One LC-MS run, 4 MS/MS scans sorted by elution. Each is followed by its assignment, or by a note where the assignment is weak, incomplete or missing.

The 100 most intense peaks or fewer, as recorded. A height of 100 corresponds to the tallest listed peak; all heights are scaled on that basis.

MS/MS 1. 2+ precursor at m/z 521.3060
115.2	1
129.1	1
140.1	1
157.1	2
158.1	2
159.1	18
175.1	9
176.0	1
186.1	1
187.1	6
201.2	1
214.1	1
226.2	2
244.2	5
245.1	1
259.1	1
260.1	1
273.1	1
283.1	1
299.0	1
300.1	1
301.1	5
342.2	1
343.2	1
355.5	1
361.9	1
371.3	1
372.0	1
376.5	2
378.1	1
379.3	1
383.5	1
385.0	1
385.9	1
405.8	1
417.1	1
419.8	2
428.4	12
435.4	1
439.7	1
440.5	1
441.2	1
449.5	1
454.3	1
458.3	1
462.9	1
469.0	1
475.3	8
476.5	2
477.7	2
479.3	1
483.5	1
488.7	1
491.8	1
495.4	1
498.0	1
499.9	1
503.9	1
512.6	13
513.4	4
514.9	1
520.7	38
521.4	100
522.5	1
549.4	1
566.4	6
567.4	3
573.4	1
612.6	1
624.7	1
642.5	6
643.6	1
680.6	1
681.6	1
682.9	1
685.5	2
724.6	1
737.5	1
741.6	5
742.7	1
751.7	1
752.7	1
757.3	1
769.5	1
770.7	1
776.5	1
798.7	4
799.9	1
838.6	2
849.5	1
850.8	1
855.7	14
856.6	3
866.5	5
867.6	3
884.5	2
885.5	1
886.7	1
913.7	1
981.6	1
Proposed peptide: SVNVERLPK
Confidence: 95%
Precursor error: -0.4 ppm; Share of listed intensity explained: 29%
Fragment assignments:
mz,ion
244.2,y2
642.5,y5
741.6,y6
855.7,y7
428.4,y7^2+
187.1,b2
301.1,b3
685.5,b6
343.2,b6^2+
798.7,b7
226.2,y2-18
838.6,y7-17
283.1,b3-18
159.1,a2
512.6,precursor-18^2+
643.6,y5 isotope
742.7,y6 isotope
856.6,y7 isotope

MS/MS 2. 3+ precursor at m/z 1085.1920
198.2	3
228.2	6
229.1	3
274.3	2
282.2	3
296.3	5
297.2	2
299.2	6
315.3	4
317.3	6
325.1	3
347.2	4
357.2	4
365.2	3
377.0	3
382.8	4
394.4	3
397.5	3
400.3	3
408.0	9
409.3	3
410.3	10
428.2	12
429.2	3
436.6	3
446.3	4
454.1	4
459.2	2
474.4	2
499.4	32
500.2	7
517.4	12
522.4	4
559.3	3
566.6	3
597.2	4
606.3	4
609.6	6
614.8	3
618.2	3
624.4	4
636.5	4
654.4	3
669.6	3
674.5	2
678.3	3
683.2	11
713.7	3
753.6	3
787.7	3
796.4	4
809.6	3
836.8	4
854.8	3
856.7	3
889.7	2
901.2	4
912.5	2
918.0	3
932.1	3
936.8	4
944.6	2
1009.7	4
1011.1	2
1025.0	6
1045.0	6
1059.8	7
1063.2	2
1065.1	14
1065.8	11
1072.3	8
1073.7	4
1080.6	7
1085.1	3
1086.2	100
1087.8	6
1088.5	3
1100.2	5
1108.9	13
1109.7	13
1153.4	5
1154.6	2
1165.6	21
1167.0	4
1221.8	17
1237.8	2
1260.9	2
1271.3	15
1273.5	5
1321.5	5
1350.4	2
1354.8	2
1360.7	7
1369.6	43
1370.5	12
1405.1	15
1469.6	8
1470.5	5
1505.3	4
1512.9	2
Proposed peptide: ASGTEAPVVLLSPAC(+57.02)ASYDQFPNFEVRGDR
Confidence: 90%
Precursor error: +1.0 ppm; Share of listed intensity explained: 34%
Fragment assignments:
mz,ion
347.2,y3
683.2,y11^2+
901.2,y15^2+
1065.1,y18^2+
1108.9,y19^2+
1221.8,y21^2+
1271.3,y22^2+
1369.6,y24^2+
1405.1,y25^2+
1469.6,y26^2+
317.3,b4
446.3,b5
517.4,b6
1009.7,b20^2+
198.2,b3-18
299.2,b4-18
428.2,b5-18
499.4,b6-18
429.2,b5-18 isotope
500.2,b6-18 isotope

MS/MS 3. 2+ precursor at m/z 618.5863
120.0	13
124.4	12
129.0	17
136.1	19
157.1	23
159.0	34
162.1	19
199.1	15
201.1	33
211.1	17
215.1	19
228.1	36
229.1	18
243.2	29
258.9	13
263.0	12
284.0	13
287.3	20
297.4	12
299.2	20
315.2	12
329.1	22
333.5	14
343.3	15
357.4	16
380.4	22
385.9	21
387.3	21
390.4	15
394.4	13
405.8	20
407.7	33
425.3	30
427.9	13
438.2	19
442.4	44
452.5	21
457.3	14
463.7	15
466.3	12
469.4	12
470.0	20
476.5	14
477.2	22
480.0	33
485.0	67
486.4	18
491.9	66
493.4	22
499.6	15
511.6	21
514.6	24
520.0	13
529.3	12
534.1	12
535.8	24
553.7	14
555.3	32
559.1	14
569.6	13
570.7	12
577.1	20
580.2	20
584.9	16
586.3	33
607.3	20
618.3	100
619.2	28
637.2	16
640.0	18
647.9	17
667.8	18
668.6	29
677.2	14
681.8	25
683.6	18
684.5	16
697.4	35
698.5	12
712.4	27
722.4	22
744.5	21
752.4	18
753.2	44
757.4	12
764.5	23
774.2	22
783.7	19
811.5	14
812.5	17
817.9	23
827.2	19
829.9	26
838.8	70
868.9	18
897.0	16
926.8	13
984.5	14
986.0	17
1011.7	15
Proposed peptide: unassigned

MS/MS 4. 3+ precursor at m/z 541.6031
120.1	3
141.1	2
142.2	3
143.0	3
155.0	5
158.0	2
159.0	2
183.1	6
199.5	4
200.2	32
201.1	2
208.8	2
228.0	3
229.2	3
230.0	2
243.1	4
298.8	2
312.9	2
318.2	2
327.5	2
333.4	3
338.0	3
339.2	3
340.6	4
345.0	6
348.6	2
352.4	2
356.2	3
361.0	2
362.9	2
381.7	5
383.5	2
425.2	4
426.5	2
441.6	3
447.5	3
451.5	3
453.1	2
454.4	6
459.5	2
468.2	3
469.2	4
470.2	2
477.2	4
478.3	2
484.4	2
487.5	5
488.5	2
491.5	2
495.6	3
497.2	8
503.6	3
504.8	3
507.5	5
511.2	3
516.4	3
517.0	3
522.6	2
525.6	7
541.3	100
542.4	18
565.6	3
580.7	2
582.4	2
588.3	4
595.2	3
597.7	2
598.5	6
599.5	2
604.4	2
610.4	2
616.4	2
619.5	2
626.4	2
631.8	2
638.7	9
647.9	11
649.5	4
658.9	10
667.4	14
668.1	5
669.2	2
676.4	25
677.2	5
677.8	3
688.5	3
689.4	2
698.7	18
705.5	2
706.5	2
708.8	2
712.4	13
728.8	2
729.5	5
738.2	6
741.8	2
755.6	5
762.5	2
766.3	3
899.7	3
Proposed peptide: no peptide assigned

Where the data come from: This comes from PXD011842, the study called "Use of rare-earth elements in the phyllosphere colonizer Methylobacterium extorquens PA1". Taxonomy: Methylorubrum extorquens PA1. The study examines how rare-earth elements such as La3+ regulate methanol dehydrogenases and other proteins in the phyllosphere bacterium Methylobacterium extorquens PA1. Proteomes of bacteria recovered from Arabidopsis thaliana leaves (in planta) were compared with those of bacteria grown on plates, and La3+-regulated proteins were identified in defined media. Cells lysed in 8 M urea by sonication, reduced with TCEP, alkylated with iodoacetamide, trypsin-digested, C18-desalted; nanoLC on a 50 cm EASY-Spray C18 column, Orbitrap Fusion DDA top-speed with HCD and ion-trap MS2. Recorded for this sample: strain: PA1; material: bacterial cells. Cleaved with trypsin. Fragmentation was carried out by HCD, with Orbitrap Fusion as the instrument. The fragment scans are low resolution (about ±0.5 m/z).